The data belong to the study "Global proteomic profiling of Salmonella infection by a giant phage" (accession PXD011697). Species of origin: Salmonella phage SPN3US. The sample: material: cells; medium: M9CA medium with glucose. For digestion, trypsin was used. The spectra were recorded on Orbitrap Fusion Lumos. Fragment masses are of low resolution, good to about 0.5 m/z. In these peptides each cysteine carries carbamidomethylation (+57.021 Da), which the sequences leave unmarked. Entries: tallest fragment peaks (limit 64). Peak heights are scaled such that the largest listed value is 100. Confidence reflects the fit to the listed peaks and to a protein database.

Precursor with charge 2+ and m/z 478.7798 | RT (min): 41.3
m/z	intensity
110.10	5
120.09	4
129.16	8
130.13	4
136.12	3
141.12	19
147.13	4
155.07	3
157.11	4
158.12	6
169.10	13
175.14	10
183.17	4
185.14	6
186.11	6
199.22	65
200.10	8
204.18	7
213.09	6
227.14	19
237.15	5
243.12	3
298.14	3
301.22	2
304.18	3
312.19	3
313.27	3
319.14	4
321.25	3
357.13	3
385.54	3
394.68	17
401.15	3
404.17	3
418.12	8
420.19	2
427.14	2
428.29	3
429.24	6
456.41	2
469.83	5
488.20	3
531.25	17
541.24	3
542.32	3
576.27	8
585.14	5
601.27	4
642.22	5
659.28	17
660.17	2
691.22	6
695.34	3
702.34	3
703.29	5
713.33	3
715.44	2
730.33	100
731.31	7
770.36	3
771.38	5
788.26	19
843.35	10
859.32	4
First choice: LIAQLNER, firm, 99%
Modifications: none; Theoretical neutral mass: 955.5451 Da; Mass error: -0.0 ppm; Matched intensity: 52%; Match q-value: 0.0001; Precursor neutral mass: 955.545 Da; Residues the ladder does not order: none
Assignments:
ion	m/z
y1-H2O	157.11
y1-NH3	158.12
y1	175.14
a2	199.22
b2	227.14
b3	298.14
y2	304.18
y3-NH3	401.15
y3	418.12
y4	531.25
y5	659.28
y5 iso1	660.17
y6-NH3	713.33
y6	730.33
y6 iso1	731.31
y7	843.35